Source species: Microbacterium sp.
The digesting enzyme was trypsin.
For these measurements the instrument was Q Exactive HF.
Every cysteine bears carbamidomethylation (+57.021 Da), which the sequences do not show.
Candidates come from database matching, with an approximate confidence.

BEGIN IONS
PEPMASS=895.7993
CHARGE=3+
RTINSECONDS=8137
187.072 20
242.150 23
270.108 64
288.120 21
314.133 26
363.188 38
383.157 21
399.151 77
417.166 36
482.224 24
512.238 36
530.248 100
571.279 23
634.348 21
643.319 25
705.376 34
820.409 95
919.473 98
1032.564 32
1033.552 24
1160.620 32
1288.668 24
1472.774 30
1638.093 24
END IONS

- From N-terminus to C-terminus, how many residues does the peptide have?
  26 residues in total.

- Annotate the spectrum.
  363.188 y3
634.348 y6
705.376 y7
820.409 y8
919.473 y9
1032.564 y10
1160.620 y11
1288.668 y12
1472.774 y14
187.072 b2
288.120 b3
417.166 b4
530.248 b5
643.319 b6
270.108 b3-H2O
399.151 b4-H2O
512.238 b5-H2O
242.150 internal LQ
314.133 internal SPE

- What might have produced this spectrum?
  DATELISPESVAALQQLVDAGTLTDK (near certain)

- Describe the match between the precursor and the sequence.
  Calculation gives m/z 895.7991, hence an error of +0.2 ppm.